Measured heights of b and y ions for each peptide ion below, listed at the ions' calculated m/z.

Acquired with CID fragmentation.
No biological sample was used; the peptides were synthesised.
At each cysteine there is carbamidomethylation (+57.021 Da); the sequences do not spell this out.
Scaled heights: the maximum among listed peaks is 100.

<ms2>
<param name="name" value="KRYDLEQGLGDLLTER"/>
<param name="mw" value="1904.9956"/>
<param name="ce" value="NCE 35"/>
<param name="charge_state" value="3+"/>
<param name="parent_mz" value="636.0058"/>
<peak_mz>285.203 304.162 338.692 403.214 405.209 458.759 467.243 487.269 495.754 518.293 551.299 552.296 563.294 580.807 615.820 631.377 638.320 672.362 676.378 694.862 746.404 751.404 801.928 803.426 805.420 866.449 889.458 916.510 933.479 973.531 990.500 1101.590 1103.584</peak_mz>
<int>1 3 1 6 18 13 15 14 7 26 5 39 12 8 3 2 2 3 7 13 21 21 6 100 23 7 4 12 7 28 5 3 2</int>
<ann>"b(2)" "y(2)" "b(5)++" "b(6)++" "y(3)" "y(8)++" "b(7)++" "y(9)++" "b(8)++" "y(4)" "y(10)++" "b(9)++" "b(4)" "b(10)++" "y(11)++" "y(5)" "b(11)++" "y(12)++" "b(5)" "b(12)++" "y(6)" "b(13)++" "b(14)++" "y(7)" "b(6)" "b(15)++" "y(15)++" "y(8)" "b(7)" "y(9)" "b(8)" "y(10)" "b(9)"</ann>
</ms2>

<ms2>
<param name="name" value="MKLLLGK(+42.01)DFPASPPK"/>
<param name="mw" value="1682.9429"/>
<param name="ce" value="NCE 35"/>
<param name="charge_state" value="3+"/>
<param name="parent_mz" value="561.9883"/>
<peak_mz>244.166 260.143 298.674 341.218 372.208 373.227 413.765 428.250 429.721 471.278 486.311 499.287 514.774 543.285 544.812 593.339 596.340 599.395 599.827 628.857 656.416 672.373 712.911 720.900 743.409 769.426 776.958 826.522 858.436 941.549 1088.617</peak_mz>
<int>3 4 36 23 11 4 8 10 2 20 15 9 6 36 50 4 100 18 34 4 8 15 21 4 16 2 14 3 20 9 20</int>
<ann>"y(2)" "b(2)" "y(6)++" "y(3)" "y(7)++" "b(3)" "b(7)++" "y(4)" "y(8)++" "b(8)++" "b(4)" "y(5)" "y(9)++" "y(10)++" "b(9)++" "b(10)++" "y(6)" "b(5)" "y(11)++" "b(11)++" "b(6)" "b(12)++" "y(13)++" "b(13)++" "y(7)" "b(14)++" "y(14)++" "b(7)" "y(8)" "b(8)" "b(9)"</ann>
</ms2>

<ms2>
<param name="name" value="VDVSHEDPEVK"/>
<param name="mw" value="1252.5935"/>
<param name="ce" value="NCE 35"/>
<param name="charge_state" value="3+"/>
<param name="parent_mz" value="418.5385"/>
<peak_mz>147.113 215.103 236.642 246.181 269.635 314.171 334.156 358.677 375.224 391.669 401.203 427.206 440.196 470.722 472.277 504.717 520.256 538.262 554.251 577.770 587.304 716.346 782.332</peak_mz>
<int>3 22 10 20 2 2 3 2 2 15 8 7 2 22 55 41 100 1 3 94 2 1 3</int>
<ann>"y(1)" "b(2)" "y(4)++" "y(2)" "b(5)++" "b(3)" "b(6)++" "y(6)++" "y(3)" "b(7)++" "b(4)" "y(7)++" "b(8)++" "y(8)++" "y(4)" "b(9)++" "y(9)++" "b(5)" "b(10)++" "y(10)++" "y(5)" "y(6)" "b(7)"</ann>
</ms2>

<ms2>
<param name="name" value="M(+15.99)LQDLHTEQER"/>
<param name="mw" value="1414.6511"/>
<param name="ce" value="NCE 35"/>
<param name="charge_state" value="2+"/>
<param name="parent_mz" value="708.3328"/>
<peak_mz>261.127 304.162 377.681 389.185 400.188 432.220 456.730 492.726 504.212 514.244 561.263 578.273 617.296 621.277 634.815 662.310 754.355 799.369 855.403 912.453 984.445 1027.480 1112.504 1155.539 1241.547 1268.623</peak_mz>
<int>8 5 2 11 1 21 3 2 22 2 28 23 14 2 12 100 21 89 11 41 12 38 6 20 8 2</int>
<ann>"b(2)" "y(2)" "b(6)++" "b(3)" "y(6)++" "y(3)" "y(7)++" "b(8)++" "b(4)" "y(8)++" "y(4)" "y(9)++" "b(5)" "b(10)++" "y(10)++" "y(5)" "b(6)" "y(6)" "b(7)" "y(7)" "b(8)" "y(8)" "b(9)" "y(9)" "b(10)" "y(10)"</ann>
</ms2>

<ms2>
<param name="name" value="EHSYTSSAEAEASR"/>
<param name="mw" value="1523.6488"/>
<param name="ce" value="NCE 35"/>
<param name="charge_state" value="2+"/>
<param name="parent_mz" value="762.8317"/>
<peak_mz>262.151 267.109 333.188 354.141 454.209 462.231 517.204 533.268 618.252 629.781 662.310 698.310 705.284 733.348 792.316 820.380 863.353 907.412 992.396 1008.459 1063.433 1171.523 1192.475 1258.555 1263.512 1350.544</peak_mz>
<int>4 21 14 7 2 14 5 26 10 7 26 23 10 29 3 34 7 72 8 73 4 50 8 100 3 2</int>
<ann>"y(2)" "b(2)" "y(3)" "b(3)" "y(9)++" "y(4)" "b(4)" "y(5)" "b(5)" "y(12)++" "y(6)" "y(13)++" "b(6)" "y(7)" "b(7)" "y(8)" "b(8)" "y(9)" "b(9)" "y(10)" "b(10)" "y(11)" "b(11)" "y(12)" "b(12)" "b(13)"</ann>
</ms2>

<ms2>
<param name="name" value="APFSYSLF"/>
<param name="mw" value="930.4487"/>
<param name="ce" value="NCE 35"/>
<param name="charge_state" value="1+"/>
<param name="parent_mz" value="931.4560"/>
<peak_mz>316.166 403.198 529.266 566.261 616.298 653.293 763.366 766.377 860.419</peak_mz>
<int>3 5 4 27 9 24 4 100 10</int>
<ann>"b(3)" "b(4)" "y(4)" "b(5)" "y(5)" "b(6)" "y(6)" "b(7)" "y(7)"</ann>
</ms2>

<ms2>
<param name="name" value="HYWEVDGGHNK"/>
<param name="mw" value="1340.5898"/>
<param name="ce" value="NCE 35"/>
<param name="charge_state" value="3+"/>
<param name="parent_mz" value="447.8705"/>
<peak_mz>256.632 261.156 301.130 308.629 314.146 358.164 363.680 398.215 415.677 428.201 455.236 487.209 512.258 521.241 541.228 598.249 602.773 616.251 627.284 715.320 726.353 830.347</peak_mz>
<int>48 11 19 7 26 4 37 7 7 4 7 11 48 19 19 15 19 100 78 19 11 15</int>
<ann>"y(5)++" "y(2)" "b(2)" "b(4)++" "y(6)++" "b(5)++" "y(7)++" "y(3)" "b(6)++" "y(8)++" "y(4)" "b(3)" "y(5)" "y(9)++" "b(9)++" "b(10)++" "y(10)++" "b(4)" "y(6)" "b(5)" "y(7)" "b(6)"</ann>
</ms2>

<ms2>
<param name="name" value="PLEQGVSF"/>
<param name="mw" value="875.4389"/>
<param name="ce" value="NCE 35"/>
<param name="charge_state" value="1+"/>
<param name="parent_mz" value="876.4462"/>
<peak_mz>340.187 468.245 525.267 537.267 624.335 666.309 711.367</peak_mz>
<int>37 32 17 18 100 9 38</int>
<ann>"b(3)" "b(4)" "b(5)" "y(5)" "b(6)" "y(6)" "b(7)"</ann>
</ms2>

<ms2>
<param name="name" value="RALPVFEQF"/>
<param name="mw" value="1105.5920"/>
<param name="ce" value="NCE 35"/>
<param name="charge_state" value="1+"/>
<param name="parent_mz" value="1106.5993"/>
<peak_mz>341.230 438.282 537.351 570.256 669.324 684.419 766.377 813.462 879.461 941.520 950.498</peak_mz>
<int>3 1 4 3 1 12 20 100 14 36 1</int>
<ann>"b(3)" "b(4)" "b(5)" "y(4)" "y(5)" "b(6)" "y(6)" "b(7)" "y(7)" "b(8)" "y(8)"</ann>
</ms2>

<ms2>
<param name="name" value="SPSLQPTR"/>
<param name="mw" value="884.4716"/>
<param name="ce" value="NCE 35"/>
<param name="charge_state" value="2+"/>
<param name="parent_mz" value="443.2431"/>
<peak_mz>175.119 185.092 251.143 272.124 276.167 307.685 351.201 373.219 385.208 399.727 501.278 513.267 610.320 614.362 701.394 711.367 798.447</peak_mz>
<int>22 24 5 12 7 2 10 100 45 48 72 34 2 24 42 19 3</int>
<ann>"y(1)" "b(2)" "y(4)++" "b(3)" "y(2)" "y(5)++" "y(6)++" "y(3)" "b(4)" "y(7)++" "y(4)" "b(5)" "b(6)" "y(5)" "y(6)" "b(7)" "y(7)"</ann>
</ms2>

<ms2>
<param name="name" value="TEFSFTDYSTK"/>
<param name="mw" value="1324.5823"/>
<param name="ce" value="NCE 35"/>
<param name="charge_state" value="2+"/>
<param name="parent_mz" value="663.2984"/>
<peak_mz>231.098 248.160 335.193 378.166 465.198 498.256 548.253 612.266 613.283 713.314 714.330 828.341 861.399 948.431 991.404 1078.436 1095.499</peak_mz>
<int>32 1 5 11 7 8 12 6 14 3 36 4 28 44 3 4 100</int>
<ann>"b(2)" "y(2)" "y(3)" "b(3)" "b(4)" "y(4)" "y(9)++" "b(5)" "y(5)" "b(6)" "y(6)" "b(7)" "y(7)" "y(8)" "b(8)" "b(9)" "y(9)"</ann>
</ms2>

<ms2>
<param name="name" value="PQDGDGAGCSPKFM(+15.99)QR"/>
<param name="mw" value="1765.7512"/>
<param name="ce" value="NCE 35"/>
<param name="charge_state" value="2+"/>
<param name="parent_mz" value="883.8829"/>
<peak_mz>303.178 341.146 398.167 450.213 513.194 563.760 570.215 597.281 599.279 627.790 641.253 659.280 685.303 698.274 713.814 725.376 732.798 771.327 822.429 835.357 858.305 909.461 945.337 1042.389 1069.492 1126.513 1170.484 1197.550 1254.572 1317.553 1369.599 1426.620 1464.588 1541.647 1592.647</peak_mz>
<int>1 13 3 4 59 3 3 14 2 30 3 2 4 2 100 4 1 46 36 13 3 20 6 1 6 25 8 5 71 5 2 11 1 8 4</int>
<ann>"y(2)" "b(3)" "b(4)" "y(3)" "b(5)" "y(9)++" "b(6)" "y(4)" "y(10)++" "y(11)++" "b(7)" "b(13)++" "y(12)++" "b(8)" "y(13)++" "y(5)" "b(14)++" "y(14)++" "y(6)" "y(15)++" "b(9)" "y(7)" "b(10)" "b(11)" "y(8)" "y(9)" "b(12)" "y(10)" "y(11)" "b(13)" "y(12)" "y(13)" "b(14)" "y(14)" "b(15)"</ann>
</ms2>